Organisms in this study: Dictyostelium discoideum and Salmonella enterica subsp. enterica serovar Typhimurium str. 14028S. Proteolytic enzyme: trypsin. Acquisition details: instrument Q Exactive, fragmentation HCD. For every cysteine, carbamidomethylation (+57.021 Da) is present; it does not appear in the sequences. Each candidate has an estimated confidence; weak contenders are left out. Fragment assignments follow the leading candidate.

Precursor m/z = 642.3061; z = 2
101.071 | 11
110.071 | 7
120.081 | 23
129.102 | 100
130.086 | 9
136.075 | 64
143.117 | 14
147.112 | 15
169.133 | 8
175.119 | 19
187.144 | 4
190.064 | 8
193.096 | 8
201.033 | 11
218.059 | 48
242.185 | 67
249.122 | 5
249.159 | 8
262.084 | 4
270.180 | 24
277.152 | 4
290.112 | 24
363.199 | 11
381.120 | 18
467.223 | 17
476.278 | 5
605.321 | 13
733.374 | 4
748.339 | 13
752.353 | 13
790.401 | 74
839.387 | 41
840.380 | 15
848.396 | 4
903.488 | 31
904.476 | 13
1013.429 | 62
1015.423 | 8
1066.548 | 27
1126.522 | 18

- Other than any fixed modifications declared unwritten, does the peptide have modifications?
  Modifications to report: none.

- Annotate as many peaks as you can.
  [(175.119, "y1"), (363.199, "y3"), (476.278, "y4"), (605.321, "y5"), (733.374, "y6"), (790.401, "y7"), (903.488, "y8"), (1066.548, "y9"), (218.059, "b2"), (381.120, "b3"), (190.064, "a2"), (101.071, "immonium Q"), (136.075, "immonium Y")]

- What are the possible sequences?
  GCYLGQELTSR
Confidence: confident
Runners-up: none

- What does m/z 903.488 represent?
  m/z 903.488 is labelled y8, which refers to the last 8 residues (LGQELTSR), charge 1+.